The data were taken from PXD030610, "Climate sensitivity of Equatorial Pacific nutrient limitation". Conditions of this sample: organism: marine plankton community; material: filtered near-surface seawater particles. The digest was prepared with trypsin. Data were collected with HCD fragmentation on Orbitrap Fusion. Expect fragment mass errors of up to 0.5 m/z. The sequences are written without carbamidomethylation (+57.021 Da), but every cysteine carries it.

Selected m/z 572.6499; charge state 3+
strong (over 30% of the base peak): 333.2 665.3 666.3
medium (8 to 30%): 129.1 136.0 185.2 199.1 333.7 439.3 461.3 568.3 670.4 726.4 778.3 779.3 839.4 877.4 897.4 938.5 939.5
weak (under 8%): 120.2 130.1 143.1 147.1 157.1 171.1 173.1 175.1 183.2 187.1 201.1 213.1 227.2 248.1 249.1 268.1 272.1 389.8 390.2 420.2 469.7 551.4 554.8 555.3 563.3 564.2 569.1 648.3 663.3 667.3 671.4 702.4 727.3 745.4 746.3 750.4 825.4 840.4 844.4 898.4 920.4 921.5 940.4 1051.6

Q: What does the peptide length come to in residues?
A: 14 amino acid residues.

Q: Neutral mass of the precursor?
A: 1714.928 Da = 3 × (m/z − 1.00728).

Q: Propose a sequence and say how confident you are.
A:
* FLEAFGICIKYNLK: 90%

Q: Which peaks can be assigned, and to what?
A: 665.3 [y5 or b6], 333.2 [y5(2+) or b6(2+)], 938.5 [y7 or b8], 778.3 [b7 or y6], 129.1 [y1-18], 136.0 [immonium Y], 461.3 [b4], 147.1 [y1], 390.2 [b3], 554.8 [y9(2+)]

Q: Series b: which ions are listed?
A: b3 and b4.

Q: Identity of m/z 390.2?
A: What appears at m/z 390.2 is b3, namely the first 3 residues (FLE), charge 1+.